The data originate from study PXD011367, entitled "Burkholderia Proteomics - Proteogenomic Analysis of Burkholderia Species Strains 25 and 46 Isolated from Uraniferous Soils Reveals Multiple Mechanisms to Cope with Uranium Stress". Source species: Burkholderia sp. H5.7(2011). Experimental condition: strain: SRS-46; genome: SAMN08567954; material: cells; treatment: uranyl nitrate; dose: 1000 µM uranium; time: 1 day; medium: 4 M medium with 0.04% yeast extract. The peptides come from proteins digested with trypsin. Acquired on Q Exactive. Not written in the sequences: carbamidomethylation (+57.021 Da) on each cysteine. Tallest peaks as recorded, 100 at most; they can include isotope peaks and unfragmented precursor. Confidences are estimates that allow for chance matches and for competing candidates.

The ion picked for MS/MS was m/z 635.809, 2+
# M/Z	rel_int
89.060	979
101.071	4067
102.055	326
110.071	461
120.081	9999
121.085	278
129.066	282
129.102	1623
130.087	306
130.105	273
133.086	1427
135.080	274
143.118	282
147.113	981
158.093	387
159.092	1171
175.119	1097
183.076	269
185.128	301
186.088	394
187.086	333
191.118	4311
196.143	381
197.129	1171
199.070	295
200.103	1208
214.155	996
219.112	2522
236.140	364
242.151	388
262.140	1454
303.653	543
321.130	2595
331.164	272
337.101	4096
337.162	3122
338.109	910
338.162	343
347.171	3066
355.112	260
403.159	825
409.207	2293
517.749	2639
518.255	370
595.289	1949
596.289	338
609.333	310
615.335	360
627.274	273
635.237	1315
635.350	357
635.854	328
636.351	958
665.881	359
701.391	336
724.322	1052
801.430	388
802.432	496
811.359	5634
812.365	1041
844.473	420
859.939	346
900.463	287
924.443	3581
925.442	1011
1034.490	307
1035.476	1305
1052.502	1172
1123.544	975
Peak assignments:
147.11: y1 +K
262.14: y2 +D
409.21: y3 +F
595.29: y4 +W
724.32: y5 +E
811.36: y6 +S
924.44: y7 +I
1052.50: y8 +Q
1123.54: y9 +A
219.11: b2 +FA
347.17: b3 +Q
129.10: y1-18
130.09: y1-17
1034.49: y8-18
1035.48: y8-17
517.75: y8-18(2+)
191.12: a2
200.10: internal-AQ
214.16: internal-QI-28
242.15: internal-QI
403.16: internal-SEW
101.07: immonium Q
102.06: immonium E
120.08: immonium F
159.09: immonium W
121.09: immonium F iso1
130.11: y1-18 iso1
518.26: y8-18(2+) iso1
596.29: y4 iso1
812.37: y6 iso1
925.44: y7 iso1
Peptide call: FAQISEWFDK
Confidence: 99%
Modifications: none
Observed mass: 1269.603 Da
Stretches of unproven order: none